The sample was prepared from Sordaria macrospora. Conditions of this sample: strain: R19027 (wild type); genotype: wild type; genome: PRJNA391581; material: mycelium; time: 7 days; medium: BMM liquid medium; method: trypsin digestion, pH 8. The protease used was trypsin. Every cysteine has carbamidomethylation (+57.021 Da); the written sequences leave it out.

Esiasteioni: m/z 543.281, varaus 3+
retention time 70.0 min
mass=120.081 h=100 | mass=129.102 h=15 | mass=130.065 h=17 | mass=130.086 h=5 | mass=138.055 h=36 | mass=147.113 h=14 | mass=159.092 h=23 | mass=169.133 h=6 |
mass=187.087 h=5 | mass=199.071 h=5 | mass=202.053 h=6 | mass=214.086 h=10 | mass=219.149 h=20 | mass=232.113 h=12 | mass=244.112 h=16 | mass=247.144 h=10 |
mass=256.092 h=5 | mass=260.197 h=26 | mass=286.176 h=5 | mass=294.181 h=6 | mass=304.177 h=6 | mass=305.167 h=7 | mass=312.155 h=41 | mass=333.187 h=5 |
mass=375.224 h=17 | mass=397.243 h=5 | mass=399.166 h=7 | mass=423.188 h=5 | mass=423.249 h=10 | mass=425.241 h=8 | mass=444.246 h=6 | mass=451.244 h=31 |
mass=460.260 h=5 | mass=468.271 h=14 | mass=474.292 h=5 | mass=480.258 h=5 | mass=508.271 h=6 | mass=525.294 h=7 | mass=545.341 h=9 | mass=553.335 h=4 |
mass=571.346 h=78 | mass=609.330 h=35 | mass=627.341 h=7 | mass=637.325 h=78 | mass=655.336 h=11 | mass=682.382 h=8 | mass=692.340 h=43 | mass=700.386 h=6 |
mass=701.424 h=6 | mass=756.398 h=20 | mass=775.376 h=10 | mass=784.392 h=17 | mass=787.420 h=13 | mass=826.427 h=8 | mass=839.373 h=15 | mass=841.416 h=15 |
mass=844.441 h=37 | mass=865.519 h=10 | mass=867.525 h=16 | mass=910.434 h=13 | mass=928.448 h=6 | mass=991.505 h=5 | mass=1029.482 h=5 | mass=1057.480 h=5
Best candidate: RFFWFGSEPVDLK - 0.99
Monoisotopic mass: 1626.8195 Da
Cleavages seen: 11 of 12
Protein: PH domain-containing protein (SMACR_00211, A0A8S9A1B3)
Protein's organism: Sordaria macrospora
Neutral mass: 1626.821 Da
Order not fixed by the main ion series: R1-F2
Ion assignments: 120.081 -> immonium F, 637.325 -> b4+, 571.346 -> y5+, 312.155 -> internal-PVD, 844.441 -> y8+, 609.330 -> a4+, 451.244 -> b3+, 260.197 -> y2+, 159.092 -> immonium W, 756.398 -> a5+, 375.224 -> y3+, 784.392 -> b5+, 129.102 -> y1-H2O+, 841.416 -> b6+, 147.113 -> y1+, 787.420 -> y7+, 910.434 -> b7-H2O+, 423.249 -> a3+, 425.241 -> internal-PVDL, 826.427 -> y8-H2O+, 682.382 -> y6-H2O+, 928.448 -> b7+, 304.177 -> b2+, 700.386 -> y6+, 286.176 -> y5++, 474.292 -> y4+, 130.086 -> y1-NH3+, 1057.480 -> b8+, 991.505 -> y9+, 553.335 -> y5-H2O+